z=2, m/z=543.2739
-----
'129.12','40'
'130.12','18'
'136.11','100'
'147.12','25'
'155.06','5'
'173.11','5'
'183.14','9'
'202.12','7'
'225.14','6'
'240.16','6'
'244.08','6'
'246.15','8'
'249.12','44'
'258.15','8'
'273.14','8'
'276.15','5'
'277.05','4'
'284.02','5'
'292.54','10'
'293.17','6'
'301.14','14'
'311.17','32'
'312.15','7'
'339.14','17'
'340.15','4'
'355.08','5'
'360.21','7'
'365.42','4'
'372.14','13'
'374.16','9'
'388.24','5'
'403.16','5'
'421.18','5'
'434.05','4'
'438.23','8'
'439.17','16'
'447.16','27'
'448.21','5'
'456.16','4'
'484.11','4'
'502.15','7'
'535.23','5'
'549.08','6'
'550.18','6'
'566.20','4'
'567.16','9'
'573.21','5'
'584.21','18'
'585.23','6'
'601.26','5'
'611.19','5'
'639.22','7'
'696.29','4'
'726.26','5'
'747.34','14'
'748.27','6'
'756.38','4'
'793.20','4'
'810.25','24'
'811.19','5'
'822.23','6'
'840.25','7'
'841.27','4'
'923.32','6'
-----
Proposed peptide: (-nh3)-QAGVYHSNVK (0.99)
Molecular formula: C48H72N14O15; Calculated mass: 1084.5302 Da; Share of listed intensity explained: 57%; Neutral mass: 1084.533 Da; Order taken from the database: Q1-A2
Peak assignments: 129.12 [y1-H2O] | 136.11 [immonium Y] | 147.12 [y1] | 155.06 [a2] | 183.14 [b2] | 240.16 [b3] | 246.15 [y2] | 292.54 [y5++] | 311.17 [a4] | 339.14 [b4] | 360.21 [y3] | 374.16 [y6++] | 447.16 [y4] | 448.21 [y4 13C] | 484.11 [b5-H2O] | 502.15 [b5] | 566.20 [y5-H2O] | 567.16 [y5-NH3] | 584.21 [y5] | 585.23 [y5 13C] | 639.22 [b6] | 726.26 [b7] | 747.34 [y6] | 748.27 [y6 13C] | 822.23 [b8-H2O] | 840.25 [b8] | 841.27 [b8 13C]

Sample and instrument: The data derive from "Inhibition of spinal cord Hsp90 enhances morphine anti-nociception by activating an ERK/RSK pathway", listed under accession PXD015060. Organism of origin: Mus musculus. Sample conditions: material: spinal cord lysate; extract: SDS-PAGE gel slice, in-gel trypsin digest. Recorded on Orbitrap Fusion Lumos. Fragments were measured at unit resolution, so match them within 0.5 m/z.